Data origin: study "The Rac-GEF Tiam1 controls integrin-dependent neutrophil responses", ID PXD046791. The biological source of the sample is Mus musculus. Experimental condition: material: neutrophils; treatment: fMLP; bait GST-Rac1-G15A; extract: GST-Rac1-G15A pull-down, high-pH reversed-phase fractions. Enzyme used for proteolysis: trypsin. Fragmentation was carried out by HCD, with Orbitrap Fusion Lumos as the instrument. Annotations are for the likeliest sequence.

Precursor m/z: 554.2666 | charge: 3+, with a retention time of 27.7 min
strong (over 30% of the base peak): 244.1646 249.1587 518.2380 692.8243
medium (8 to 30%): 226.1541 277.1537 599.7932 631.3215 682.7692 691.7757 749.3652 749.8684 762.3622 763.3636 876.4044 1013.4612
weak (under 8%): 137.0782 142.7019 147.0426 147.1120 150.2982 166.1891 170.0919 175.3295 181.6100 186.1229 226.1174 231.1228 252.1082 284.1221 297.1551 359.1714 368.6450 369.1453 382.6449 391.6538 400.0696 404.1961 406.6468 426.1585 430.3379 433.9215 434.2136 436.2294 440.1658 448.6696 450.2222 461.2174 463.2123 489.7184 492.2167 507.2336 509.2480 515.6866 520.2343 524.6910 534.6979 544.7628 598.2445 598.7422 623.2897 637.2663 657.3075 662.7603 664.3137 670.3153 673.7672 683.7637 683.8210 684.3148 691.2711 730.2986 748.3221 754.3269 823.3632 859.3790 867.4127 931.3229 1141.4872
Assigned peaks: y1+ at 147.1120, y2-H2O+ at 226.1541, y2+ at 244.1646, a2+ at 249.1587, int(HN) at 252.1082, b2+ at 277.1537, int(NML) at 359.1714, y3+ at 404.1961, b7++ at 450.2222, y4+ at 461.2174, b4+ at 463.2123, y9++ at 507.2336, int(ADK(+57.02)H) at 509.2480, y5+ at 518.2380, y10++ at 599.7932, y6+ at 631.3215, y11++ at 657.3075, y12-H2O++ at 683.8210, y12-NH3++ at 684.3148, y12++ at 692.8243, y13++ at 749.3652, y13++ 13C at 749.8684, y7+ at 762.3622, y8-NH3+ at 859.3790, y8+ at 876.4044, y9+ at 1013.4612
Proposed sequence: YIADK(+57.02)HNMLGGC(+57.02)PK, 75%
Measured neutral mass: 1659.778 Da